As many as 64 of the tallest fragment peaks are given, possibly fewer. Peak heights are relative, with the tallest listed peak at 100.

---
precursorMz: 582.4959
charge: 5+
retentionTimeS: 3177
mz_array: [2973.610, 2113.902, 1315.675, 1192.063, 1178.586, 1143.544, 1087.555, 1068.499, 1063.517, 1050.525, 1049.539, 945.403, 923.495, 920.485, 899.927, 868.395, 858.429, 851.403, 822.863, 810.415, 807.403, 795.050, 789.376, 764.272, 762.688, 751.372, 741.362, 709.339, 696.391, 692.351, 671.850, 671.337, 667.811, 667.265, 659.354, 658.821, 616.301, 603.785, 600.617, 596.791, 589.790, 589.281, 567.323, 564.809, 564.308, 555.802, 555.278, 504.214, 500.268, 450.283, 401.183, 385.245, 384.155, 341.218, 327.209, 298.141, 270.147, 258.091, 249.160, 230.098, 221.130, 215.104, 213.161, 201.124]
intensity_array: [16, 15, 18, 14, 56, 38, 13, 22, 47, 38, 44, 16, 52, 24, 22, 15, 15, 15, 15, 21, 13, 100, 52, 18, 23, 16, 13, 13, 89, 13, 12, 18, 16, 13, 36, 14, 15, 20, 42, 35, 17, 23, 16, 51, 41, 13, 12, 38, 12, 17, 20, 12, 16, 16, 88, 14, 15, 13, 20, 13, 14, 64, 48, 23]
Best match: VLVDVPC[Carbamidomethyl]TTDRHSLHEEENNIFKR, 0.90
Formula: C124H198N38O41S
Error: +4.6 ppm
Bonds covered: 8 of 23
Protein match: 5-cytosine rRNA methyltransferase NSUN4 (NSUN4, Q96CB9)
Location: 252-275
Observed mass: 2907.443 Da
Order not fixed by the main ion series: V1-L2, V3-V5, T8-H15, E18-I21, F22-R24
Fragment assignments:
- 213.161: b2
- 450.283: y3
- 589.790: y9++
- 709.339: y17+++
- 762.688: y18+++
- 795.050: y19+++
- 920.485: y7
- 1049.539: y8
- 1063.517: y17++
- 1143.544: y18++
- 1178.586: y9
- 1192.063: y19++

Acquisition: Sample origin: Homo sapiens. Experimental condition: material: cultured colon cancer cells; method: Q Exactive LC-MS/MS. The protease used was trypsin. Fragmentation type: HCD.